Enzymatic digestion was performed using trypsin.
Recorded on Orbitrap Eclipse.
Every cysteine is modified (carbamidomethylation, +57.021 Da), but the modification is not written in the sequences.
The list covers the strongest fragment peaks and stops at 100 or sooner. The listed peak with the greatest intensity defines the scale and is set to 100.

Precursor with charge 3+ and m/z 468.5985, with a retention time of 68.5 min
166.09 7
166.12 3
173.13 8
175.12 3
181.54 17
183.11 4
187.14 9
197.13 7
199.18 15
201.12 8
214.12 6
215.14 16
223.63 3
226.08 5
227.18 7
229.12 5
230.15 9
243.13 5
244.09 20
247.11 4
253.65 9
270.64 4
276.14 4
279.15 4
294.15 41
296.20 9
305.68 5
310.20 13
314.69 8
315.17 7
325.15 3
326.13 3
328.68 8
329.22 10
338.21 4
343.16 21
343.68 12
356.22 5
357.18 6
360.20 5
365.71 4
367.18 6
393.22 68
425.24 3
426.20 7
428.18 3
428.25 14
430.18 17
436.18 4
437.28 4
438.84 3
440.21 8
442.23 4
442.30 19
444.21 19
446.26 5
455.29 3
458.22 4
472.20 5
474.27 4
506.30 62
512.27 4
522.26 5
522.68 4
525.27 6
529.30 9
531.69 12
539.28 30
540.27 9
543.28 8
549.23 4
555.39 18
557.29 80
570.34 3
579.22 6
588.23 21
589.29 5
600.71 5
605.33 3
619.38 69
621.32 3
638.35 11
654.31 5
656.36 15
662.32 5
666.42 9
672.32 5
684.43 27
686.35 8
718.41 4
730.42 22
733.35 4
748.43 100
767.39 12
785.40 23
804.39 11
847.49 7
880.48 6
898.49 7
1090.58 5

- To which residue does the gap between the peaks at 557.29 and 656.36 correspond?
  The gap is 99.07, which matches valine (V), residue mass 99.07.

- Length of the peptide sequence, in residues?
  12 residues in total.

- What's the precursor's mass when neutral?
  1402.774 Da, the result of (m/z minus 1.00728) times 3.

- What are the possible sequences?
  ITVNEVELLVM(+15.99)K, probability 99%

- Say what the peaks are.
  294.15 y2, 393.22 y3, 506.30 y4, 253.65 y4 2+, 619.38 y5, 310.20 y5 2+, 748.43 y6, 847.49 y7, 1090.58 y9, 215.14 b2, 428.25 b4, 557.29 b5, 656.36 b6, 785.40 b7, 898.49 b8, 230.15 y2-CH4SO, 276.14 y2-H2O, 329.22 y3-CH4SO, 442.30 y4-CH4SO, 555.39 y5-CH4SO, 684.43 y6-CH4SO, 730.42 y6-H2O, 365.71 y6-H2O 2+, 197.13 b2-H2O, 296.20 b3-H2O, 539.28 b5-H2O, 540.27 b5-NH3, 638.35 b6-H2O, 767.39 b7-H2O, 880.48 b8-H2O, 187.14 a2, 529.30 a5, 173.13 internal TV-CO, 183.11 internal TV-H2O, 199.18 internal LL-CO, 201.12 internal TV, 214.12 internal VN, 226.08 internal NE-H2O, 227.18 internal LL, 229.12 internal EV, 243.13 internal EL, 244.09 internal NE, 247.11 internal VM(+15.99), 315.17 internal TVN, 325.15 internal VNE-H2O, 338.21 internal ELL-H2O, 343.16 internal VNE, 356.22 internal ELL, 360.20 internal LVM(+15.99), 442.23 internal VNEV, 444.21 internal TVNE, 455.29 internal VELL, 472.20 internal NEVE

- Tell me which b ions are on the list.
  b2, b4, b5, b6, b7 and b8.

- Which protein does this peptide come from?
  26S proteasome non-ATPase regulatory subunit 13 (PSMD13, Q9UNM6), residues 302 to 313.

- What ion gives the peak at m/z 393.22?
  You are looking at y3 at m/z 393.22, which corresponds to the last 3 residues (VMK), charge 1+.